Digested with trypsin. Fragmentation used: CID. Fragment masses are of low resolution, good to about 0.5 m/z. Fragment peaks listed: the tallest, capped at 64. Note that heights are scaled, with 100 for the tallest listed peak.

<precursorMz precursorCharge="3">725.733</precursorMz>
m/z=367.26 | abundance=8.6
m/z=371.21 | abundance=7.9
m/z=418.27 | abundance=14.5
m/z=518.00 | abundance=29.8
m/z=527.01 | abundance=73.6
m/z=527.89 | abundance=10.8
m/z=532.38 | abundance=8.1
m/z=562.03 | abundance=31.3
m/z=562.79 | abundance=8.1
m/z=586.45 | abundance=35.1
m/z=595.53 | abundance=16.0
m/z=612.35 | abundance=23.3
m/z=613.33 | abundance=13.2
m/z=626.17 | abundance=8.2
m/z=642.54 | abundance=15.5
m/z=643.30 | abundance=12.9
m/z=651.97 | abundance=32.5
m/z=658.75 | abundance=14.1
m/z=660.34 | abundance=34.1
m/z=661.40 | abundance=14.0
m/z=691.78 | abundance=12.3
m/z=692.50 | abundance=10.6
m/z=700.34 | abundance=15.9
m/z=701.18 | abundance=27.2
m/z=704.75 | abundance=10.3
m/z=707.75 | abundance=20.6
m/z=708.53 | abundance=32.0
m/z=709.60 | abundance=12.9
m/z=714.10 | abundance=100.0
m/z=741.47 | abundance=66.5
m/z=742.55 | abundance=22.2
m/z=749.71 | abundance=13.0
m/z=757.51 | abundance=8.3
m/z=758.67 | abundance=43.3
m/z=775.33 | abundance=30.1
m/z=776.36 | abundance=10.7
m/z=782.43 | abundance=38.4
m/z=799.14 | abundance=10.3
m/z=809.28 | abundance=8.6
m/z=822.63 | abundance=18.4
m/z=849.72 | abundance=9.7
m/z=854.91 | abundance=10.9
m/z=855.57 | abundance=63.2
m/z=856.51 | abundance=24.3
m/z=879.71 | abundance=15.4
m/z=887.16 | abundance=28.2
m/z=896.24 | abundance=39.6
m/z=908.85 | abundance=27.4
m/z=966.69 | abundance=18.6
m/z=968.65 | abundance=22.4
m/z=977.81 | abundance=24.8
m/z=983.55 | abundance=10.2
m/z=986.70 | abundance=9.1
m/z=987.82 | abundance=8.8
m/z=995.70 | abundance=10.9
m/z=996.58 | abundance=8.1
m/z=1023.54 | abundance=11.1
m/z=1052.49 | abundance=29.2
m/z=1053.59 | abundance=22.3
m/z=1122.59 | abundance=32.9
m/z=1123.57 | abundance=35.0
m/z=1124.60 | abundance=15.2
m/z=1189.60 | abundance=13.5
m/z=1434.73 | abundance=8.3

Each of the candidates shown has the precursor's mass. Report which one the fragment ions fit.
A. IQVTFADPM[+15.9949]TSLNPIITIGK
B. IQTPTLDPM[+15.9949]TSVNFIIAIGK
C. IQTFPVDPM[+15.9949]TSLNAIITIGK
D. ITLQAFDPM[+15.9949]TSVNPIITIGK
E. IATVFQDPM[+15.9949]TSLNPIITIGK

Choice E, IATVFQDPM[+15.9949]TSLNPIITIGK.

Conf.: high, 90%
Fragment ions:
418.27	y4
741.47	y7
371.21	y7^2
855.57	y8
968.65	y9
701.18	y13^2
758.67	y14^2
822.63	y15^2
896.24	y16^2
532.38	b5
660.34	b6
775.33	b7
1434.73	b13
879.71	b16^2
986.70	b18^2
367.26	b4-18
651.97	b12-18^2
661.40	b6 13C
742.55	y7 13C
776.36	b7 13C
856.51	y8 13C